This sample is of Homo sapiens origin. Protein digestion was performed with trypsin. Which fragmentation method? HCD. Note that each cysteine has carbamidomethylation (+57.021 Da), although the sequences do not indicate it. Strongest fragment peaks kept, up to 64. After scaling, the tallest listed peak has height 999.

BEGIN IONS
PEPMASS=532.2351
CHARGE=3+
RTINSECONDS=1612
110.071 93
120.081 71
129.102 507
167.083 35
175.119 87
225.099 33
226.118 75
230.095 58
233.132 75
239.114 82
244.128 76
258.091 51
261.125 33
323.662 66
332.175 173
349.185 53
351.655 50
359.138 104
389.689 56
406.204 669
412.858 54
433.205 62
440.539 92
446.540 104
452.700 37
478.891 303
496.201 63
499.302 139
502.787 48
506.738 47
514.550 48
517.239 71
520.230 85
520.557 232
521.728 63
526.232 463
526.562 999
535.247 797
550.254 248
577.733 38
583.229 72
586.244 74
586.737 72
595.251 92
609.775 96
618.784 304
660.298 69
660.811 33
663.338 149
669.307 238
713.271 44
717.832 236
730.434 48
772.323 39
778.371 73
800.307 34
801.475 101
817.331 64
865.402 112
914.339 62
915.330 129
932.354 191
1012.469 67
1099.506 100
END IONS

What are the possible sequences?
* CPTHSFSDKEGSSR, high

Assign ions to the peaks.
110.07 H immonium, 120.08 F immonium, 175.12 y1, 225.10 internal HS, 230.10 a2, 239.11 internal TH, 244.13 internal DK, 258.09 b2, 323.66 y6-NH3++, 332.18 y6++, 349.19 y3, 359.14 b3, 389.69 y7++, 406.20 y4, 412.86 y11+++, 433.21 y8++, 446.54 y12+++, 478.89 y13+++, 496.20 b4, 506.74 y9++, 517.24 y5-H2O, 521.73 b9-H2O++, 526.23 parent-H2O+++, 526.56 parent-NH3+++, 535.25 y5, 550.25 y10++, 583.23 b5, 586.24 b10-H2O++, 586.74 b10-NH3++, 595.25 b10++, 609.78 y11-H2O++, 618.78 y11++, 660.30 y12-H2O++, 663.34 y6, 669.31 y12++, 717.83 y13++, 778.37 y7, 817.33 b7, 865.40 y8, 914.34 b8-H2O, 932.35 b8, 1012.47 y9, 1099.51 y10